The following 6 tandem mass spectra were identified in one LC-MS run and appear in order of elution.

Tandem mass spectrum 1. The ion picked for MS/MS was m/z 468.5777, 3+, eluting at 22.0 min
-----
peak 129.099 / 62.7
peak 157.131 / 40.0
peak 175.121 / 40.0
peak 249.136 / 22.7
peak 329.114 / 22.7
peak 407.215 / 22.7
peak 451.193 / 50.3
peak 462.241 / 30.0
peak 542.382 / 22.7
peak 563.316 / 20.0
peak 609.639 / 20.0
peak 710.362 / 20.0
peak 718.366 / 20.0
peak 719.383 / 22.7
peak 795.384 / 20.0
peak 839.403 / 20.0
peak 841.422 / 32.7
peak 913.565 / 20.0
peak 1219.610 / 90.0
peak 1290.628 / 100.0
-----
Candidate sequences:
  LASHREFTTWR (very strong, 99%)
Molecular formula: C63H94N20O17; Monoisotopic mass: 1402.7106 Da; From protein: Uridine phosphorylase (udp, P12758); Organism: Escherichia coli; Observed mass: 1402.711 Da; Residues whose order the peaks leave open: S3-R5, T9-W10
Peak assignments:
157.131,a2
175.121,y1
462.241,y3
710.362,y5
839.403,y6
841.422,b7
1219.610,y9
1290.628,y10

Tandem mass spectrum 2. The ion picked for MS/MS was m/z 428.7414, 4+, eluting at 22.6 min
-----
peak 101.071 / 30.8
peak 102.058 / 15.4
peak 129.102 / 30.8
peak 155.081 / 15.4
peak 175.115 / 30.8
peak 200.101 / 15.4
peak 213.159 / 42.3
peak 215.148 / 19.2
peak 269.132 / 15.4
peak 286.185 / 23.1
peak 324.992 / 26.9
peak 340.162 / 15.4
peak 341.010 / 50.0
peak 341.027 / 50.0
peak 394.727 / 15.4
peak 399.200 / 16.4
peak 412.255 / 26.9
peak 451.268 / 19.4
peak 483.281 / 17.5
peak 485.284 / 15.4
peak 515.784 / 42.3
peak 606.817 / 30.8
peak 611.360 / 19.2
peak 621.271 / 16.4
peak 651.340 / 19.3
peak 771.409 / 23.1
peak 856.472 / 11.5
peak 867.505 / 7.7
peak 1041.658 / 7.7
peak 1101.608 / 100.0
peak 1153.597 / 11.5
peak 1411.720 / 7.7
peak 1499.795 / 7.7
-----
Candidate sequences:
  IVAQAQAEIEAERKR (strong, 90%)
Molecular formula: C72H126N24O24; Monoisotopic mass: 1710.9377 Da; From protein: ATP synthase subunit b (atpF, P0ABA2); Organism: Escherichia coli; Observed mass: 1710.936 Da; Residues whose order the peaks leave open: I1-V2, A3-Q4, A5-Q6, E10-R15
Peak assignments:
101.071,immonium Q
213.159,b2
286.185,y2-NH3
394.727,y6++
399.200,int. AQAQ
412.255,b4
451.268,y7++
485.284,int. AERK
515.784,y8++
606.817,y10-NH3++
611.360,b6
771.409,y6-NH3
1101.608,y9
1411.720,y12-NH3
1499.795,y13

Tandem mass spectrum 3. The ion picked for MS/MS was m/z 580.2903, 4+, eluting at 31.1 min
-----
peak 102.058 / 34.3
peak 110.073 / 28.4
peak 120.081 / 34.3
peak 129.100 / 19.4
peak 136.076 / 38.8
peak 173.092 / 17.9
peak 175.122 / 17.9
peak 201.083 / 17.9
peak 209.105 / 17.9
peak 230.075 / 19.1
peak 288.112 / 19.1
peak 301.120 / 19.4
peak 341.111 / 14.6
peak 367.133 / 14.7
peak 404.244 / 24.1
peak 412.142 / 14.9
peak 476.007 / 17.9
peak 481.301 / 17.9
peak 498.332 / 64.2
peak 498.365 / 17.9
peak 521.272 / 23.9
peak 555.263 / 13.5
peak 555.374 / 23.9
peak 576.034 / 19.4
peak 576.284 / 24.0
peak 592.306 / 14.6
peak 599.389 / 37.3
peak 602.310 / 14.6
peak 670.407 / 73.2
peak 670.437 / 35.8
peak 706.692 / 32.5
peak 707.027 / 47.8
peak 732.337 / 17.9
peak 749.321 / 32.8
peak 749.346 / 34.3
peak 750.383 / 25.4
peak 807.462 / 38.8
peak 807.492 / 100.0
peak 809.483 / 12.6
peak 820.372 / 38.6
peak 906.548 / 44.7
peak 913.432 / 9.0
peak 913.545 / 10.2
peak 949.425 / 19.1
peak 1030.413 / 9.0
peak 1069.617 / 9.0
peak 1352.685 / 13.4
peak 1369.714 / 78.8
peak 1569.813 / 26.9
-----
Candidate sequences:
  AEGKSEFAENDAYVHATPLIR (very strong, 99%)
Molecular formula: C102H156N28O34; Monoisotopic mass: 2317.1339 Da; From protein: Dihydrolipoyllysine-residue acetyltransferase component of pyruvate dehydrogenase complex (aceF, P06959); Organism: Escherichia coli; Observed mass: 2317.132 Da; Residues whose order the peaks leave open: A1-E2, G3-F7, N10-A12, P18-I20
Peak assignments:
110.073,immonium H
120.081,immonium F
136.076,immonium Y
173.092,a2
175.122,y1
201.083,b2
209.105,int. HA
230.075,int. ND
404.244,y7++
498.332,y4
576.034,p-NH3++++
576.284,p-NH3++++ isotope
599.389,y5
670.437,y6
706.692,y19+++
707.027,y19+++ isotope
749.346,b7
807.492,y7
820.372,b8
906.548,y8
949.425,b9
1069.617,y9
1352.685,y12-NH3
1369.714,y12
1569.813,y14

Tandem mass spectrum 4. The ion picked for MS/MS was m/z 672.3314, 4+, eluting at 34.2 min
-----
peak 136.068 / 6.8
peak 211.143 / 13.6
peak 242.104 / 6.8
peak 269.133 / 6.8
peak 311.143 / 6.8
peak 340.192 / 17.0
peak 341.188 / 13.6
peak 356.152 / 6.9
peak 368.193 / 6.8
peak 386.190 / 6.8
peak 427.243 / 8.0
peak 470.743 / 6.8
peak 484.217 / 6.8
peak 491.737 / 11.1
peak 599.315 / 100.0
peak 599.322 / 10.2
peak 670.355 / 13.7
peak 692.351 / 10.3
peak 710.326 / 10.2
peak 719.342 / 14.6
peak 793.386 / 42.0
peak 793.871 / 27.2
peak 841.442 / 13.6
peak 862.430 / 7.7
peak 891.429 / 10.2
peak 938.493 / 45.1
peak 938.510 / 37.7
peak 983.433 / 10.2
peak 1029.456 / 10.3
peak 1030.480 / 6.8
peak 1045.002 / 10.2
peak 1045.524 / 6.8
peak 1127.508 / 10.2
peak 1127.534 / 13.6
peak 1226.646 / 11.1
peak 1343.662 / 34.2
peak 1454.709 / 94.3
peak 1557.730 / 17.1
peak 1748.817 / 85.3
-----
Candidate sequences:
  QSGGRGQYGHVVIDMYPLEPGSNPK (strong, 90%)
Molecular formula: C117H180N34O37S; Monoisotopic mass: 2685.2969 Da; From protein: Elongation factor G (fusA, P0A6N0); Organism: Escherichia coli; Observed mass: 2685.296 Da; Residues whose order the peaks leave open: Q1-V11, V12-D14, L18-E19, P20-K25
Peak assignments:
211.143,int. PL
599.315,y6
719.342,b14-NH3++
793.386,b15++
841.442,y8
938.493,y9
1127.534,b11
1343.662,p++
1454.709,b14
1748.817,b16

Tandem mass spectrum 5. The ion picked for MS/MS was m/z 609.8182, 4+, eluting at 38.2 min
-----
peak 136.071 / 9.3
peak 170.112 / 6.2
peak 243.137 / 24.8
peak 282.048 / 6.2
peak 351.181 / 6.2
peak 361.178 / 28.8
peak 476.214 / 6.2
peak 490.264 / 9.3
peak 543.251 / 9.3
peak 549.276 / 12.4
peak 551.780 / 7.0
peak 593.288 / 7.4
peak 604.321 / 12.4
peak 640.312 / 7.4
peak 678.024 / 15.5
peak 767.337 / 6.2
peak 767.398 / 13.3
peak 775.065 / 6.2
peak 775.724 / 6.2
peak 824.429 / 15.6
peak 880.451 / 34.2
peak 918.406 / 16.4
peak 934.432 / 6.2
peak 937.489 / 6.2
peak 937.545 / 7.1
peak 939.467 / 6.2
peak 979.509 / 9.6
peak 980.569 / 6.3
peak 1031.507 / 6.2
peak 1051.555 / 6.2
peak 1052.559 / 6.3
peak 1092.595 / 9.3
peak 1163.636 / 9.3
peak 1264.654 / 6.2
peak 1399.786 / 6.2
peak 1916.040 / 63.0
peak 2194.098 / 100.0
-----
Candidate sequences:
  LEYDPNRSANIALVLYKDGER (strong, 90%)
Molecular formula: C107H170N30O35; Monoisotopic mass: 2435.2445 Da; From protein: Large ribosomal subunit protein uL2 (rplB, P60424); Organism: Escherichia coli; Observed mass: 2435.244 Da; Residues whose order the peaks leave open: Y3-D4, P5-I11, L15-K17, G19-R21
Peak assignments:
243.137,b2
361.178,y3
476.214,y4
490.264,y8++
640.312,int. PNRSAN
775.065,y20+++
880.451,y7
979.509,y8
1092.595,y9
1163.636,y10
1916.040,y17
2194.098,y19

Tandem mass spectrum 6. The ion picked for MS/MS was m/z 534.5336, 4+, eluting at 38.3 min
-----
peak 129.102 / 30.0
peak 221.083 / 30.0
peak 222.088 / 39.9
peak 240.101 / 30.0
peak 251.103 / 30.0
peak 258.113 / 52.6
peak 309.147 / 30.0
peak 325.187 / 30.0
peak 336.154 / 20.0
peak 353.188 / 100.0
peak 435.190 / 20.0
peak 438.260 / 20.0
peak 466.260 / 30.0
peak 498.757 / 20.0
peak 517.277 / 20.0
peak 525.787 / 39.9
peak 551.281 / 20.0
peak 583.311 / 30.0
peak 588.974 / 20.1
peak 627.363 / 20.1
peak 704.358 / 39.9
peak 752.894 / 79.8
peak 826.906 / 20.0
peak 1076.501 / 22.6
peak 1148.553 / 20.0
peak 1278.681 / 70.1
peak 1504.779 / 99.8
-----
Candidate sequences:
  EQIIFPEIDYDKVDRVR (very strong, 99%)
Molecular formula: C96H151N25O30; Monoisotopic mass: 2134.1059 Da; From protein: Large ribosomal subunit protein uL5 (rplE, P62401); Organism: Escherichia coli; Observed mass: 2134.105 Da; Residues whose order the peaks leave open: E1-Q2, Y10-R17
Peak assignments:
240.101,b2-H2O
258.113,b2
353.188,b3-H2O
466.260,b4-H2O
517.277,y8-NH3++
525.787,y8++
551.281,y13+++
583.311,y9++
588.974,y14+++
627.363,y5-NH3
704.358,y11++
752.894,y12++
1148.553,y9-NH3
1278.681,y10
1504.779,y12

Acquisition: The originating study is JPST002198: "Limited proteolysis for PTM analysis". A mycobacterial DNA-binding protein with a long lysine-rich intrinsically disordered region was analysed for post-translational modifications by limited trypsin proteolysis. The native mycobacterial protein was compared with a recombinant version expressed in E. coli, which lacked the lysine methylation. Proteins were proteolysed with trypsin. The instrument was TripleTOF 5600.